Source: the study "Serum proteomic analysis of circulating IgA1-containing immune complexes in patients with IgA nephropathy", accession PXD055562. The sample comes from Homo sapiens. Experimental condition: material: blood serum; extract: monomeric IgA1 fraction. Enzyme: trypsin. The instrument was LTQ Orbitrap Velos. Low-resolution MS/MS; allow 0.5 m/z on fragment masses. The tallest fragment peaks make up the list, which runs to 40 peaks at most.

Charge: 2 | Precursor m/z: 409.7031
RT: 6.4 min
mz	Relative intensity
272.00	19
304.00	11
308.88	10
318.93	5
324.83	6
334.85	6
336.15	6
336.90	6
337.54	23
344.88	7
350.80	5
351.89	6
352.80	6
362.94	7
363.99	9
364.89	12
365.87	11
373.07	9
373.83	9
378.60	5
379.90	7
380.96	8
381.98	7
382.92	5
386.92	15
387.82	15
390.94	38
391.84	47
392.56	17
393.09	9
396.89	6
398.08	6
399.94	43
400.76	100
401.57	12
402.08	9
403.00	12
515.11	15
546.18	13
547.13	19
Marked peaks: none
ID: unassigned
Observed mass: 817.392 Da